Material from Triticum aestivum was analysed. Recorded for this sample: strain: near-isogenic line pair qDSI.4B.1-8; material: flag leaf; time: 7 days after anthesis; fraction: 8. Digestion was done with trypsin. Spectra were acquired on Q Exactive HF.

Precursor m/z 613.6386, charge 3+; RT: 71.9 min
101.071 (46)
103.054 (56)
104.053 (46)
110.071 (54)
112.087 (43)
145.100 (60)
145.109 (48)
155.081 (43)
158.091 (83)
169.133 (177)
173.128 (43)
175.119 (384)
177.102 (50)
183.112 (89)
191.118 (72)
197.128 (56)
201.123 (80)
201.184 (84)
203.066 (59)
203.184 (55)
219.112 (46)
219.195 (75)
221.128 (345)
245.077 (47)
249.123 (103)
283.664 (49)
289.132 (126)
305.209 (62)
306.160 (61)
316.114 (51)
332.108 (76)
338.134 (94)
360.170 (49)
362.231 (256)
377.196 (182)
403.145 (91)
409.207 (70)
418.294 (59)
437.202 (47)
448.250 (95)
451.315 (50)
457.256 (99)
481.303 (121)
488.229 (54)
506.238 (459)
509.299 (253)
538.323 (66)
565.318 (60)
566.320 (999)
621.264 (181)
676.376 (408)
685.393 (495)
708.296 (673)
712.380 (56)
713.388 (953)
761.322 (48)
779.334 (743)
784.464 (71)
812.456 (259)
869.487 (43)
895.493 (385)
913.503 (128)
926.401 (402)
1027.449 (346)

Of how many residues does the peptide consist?
It has 14 residues.

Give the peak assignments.
ion	m/z
y(1)+ +R	175.12
y(2)+ +M	306.16
y(3)+ +A	377.20
y(4)+ +E	506.24
y(5)+ +D	621.26
y(6)+ +S	708.30
y(7)+ +A	779.33
y(8)+ +F	926.40
y(9)+ +T	1027.45
b(1)+ +(itraq8)-G	362.23
b(2)+ +F	509.30
b(3)+ +G	566.32
b(4)+ +F	713.39
b(5)+ +V	812.46
b(6)+ +T	913.50
y(1)-NH3+	158.09
y(2)-NH3+	289.13
y(3)-NH3+	360.17
y(4)-H2O+	488.23
y(7)-H2O+	761.32
b(6)-H2O+	895.49
a(2)+	481.30
a(3)+	538.32
a(4)+	685.39
a(5)+	784.46
internal VT-CO	173.13
internal VT-H2O	183.11
internal FA-CO	191.12
internal VT	201.12
internal SD	203.07
internal FA	219.11
internal TF-CO	221.13
internal DE	245.08
internal TF	249.12
internal DEA	316.11
internal SDE	332.11
internal ASDE	403.15
M immonium	104.05
R-NH3 immonium	112.09

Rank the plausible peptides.
(itraq8)-GFGFVTFASDEAMR
Estimated probability: 99%

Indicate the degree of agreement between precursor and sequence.
The calculated m/z is 613.6398, so the error is -2.0 ppm.

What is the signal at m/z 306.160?
m/z 306.160 is assigned as y(2)+, that is, the last 2 residues (MR), charge 1+.

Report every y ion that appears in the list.
y1, y2, y3, y4, y5, y6, y7, y8 and y9.